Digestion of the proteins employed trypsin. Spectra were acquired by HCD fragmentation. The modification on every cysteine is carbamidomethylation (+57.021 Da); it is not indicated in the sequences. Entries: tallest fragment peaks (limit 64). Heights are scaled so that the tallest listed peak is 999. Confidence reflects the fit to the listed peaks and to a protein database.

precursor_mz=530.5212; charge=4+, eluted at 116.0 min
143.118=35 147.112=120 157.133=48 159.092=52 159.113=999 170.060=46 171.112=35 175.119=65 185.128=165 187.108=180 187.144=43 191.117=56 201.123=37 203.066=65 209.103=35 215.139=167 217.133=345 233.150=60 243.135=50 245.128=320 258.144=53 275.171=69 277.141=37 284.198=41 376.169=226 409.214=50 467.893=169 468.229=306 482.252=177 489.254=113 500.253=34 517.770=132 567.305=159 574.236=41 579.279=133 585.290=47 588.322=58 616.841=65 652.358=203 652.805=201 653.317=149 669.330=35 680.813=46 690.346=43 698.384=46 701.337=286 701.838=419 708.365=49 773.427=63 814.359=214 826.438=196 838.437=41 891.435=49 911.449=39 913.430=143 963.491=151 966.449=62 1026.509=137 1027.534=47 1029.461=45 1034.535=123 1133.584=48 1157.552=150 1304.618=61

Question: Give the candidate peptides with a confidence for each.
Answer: {"LSDEELEAVVAHQICHIR": "high, 99%"}

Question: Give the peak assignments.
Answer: 175.119 [y1]; 585.290 [y4]; 698.384 [y5]; 826.438 [y6]; 963.491 [y7]; 482.252 [y7^2]; 1034.535 [y8]; 517.770 [y8^2]; 1133.584 [y9]; 567.305 [y9^2]; 616.841 [y10^2]; 652.358 [y11^2]; 773.427 [y13^2]; 669.330 [y17^3]; 201.123 [b2]; 574.236 [b5]; 708.365 [y12-17^2]

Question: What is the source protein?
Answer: Heat-shock protein (B9G79_05360, A0A1Z3N6F8, Bdellovibrio bacteriovorus), residues 121 to 138.

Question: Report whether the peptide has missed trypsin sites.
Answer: None were missed.

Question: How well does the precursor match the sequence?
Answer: The m/z should be 530.5205 in theory, so the error is +1.4 ppm.

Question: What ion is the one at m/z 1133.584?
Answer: The annotation at m/z 1133.584 is y9, which stands for the last 9 residues (VAHQICHIR), charge 1+.